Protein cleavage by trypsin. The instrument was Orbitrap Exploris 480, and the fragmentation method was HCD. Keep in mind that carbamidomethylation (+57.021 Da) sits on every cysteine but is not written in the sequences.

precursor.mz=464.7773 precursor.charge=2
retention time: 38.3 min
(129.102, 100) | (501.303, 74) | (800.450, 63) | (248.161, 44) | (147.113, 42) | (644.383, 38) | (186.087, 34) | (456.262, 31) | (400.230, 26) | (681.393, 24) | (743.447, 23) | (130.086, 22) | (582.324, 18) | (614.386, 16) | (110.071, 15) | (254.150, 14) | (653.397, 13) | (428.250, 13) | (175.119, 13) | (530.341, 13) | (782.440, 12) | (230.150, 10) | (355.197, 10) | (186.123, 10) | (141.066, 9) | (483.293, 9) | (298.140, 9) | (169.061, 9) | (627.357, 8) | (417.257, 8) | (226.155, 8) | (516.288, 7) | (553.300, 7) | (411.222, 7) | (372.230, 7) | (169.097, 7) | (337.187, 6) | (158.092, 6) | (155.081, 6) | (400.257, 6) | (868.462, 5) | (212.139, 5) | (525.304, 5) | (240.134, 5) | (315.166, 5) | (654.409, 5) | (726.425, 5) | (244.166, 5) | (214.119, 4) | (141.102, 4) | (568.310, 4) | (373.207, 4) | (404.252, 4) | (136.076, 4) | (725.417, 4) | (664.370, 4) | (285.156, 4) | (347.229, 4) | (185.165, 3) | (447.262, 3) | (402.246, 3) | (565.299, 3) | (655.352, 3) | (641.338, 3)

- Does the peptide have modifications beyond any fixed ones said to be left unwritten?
  No reportable modification.

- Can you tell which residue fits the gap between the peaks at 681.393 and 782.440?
  The two peaks differ by 101.047; this matches threonine (T), residue mass 101.048.

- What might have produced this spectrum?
  1. KGELPGVTK (confidence 0.99)

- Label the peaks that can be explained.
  [(129.102, "y1-H2O"), (130.086, "y1-NH3"), (147.113, "y1"), (155.081, "PG internal"), (169.097, "b2-NH3"), (186.123, "b2"), (230.150, "y2-H2O"), (248.161, "y2"), (254.150, "b5-H2O++"), (298.140, "b3-NH3"), (315.166, "b3"), (347.229, "y3"), (355.197, "PGVT internal"), (400.257, "a4"), (404.252, "y4"), (411.222, "b4-NH3"), (428.250, "b4"), (456.262, "prec-NH3++"), (483.293, "y5-H2O"), (501.303, "y5"), (525.304, "b5"), (565.299, "b6-NH3"), (582.324, "b6"), (614.386, "y6"), (653.397, "a7"), (664.370, "b7-NH3"), (681.393, "b7"), (725.417, "y7-H2O"), (782.440, "b8"), (800.450, "y8")]

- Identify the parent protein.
  Small ribosomal subunit protein uS14 (rpsZ, A0A857DHE9), residues 48 to 56.

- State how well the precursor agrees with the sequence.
  The expected m/z is 464.7767, making the error +1.2 ppm.

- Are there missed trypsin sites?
  1 missed: after K1.